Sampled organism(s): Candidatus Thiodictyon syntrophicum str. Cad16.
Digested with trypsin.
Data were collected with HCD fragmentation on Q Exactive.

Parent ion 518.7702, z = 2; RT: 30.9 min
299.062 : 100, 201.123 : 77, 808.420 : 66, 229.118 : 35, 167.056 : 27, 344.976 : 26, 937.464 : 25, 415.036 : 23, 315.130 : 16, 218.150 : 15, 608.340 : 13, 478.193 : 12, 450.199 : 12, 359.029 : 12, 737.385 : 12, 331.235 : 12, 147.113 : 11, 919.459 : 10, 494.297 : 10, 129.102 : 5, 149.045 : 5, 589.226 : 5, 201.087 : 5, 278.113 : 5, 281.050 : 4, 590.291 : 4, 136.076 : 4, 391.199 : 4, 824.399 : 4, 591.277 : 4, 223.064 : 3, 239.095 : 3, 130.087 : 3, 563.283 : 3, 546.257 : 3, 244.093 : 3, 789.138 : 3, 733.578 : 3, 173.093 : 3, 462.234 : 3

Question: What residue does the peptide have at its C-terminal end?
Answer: Lysine (K).

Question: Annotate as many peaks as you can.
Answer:
147.11: y1
218.15: y2
331.24: y3
494.30: y4
608.34: y5
737.39: y6
808.42: y7
937.46: y8
229.12: b2
129.10: y1-H2O
130.09: y1-NH3
919.46: y8-H2O
201.12: a2
173.09: EA-CO internal
201.09: EA internal
244.09: EN internal
278.11: NY internal
315.13: AEN internal
391.20: NYL internal
462.23: NYLA internal
478.19: AENY internal
136.08: Imm-Y

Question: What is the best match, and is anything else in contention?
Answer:
1. VEAENYLAK	high, 99%

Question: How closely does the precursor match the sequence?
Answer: Calculation gives m/z 518.7691, hence an error of +2.1 ppm.

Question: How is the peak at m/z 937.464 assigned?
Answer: That's y8 at m/z 937.464, in other words the last 8 residues (EAENYLAK), charge 1+.

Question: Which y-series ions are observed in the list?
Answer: y1, y2, y3, y4, y5, y6, y7 and y8.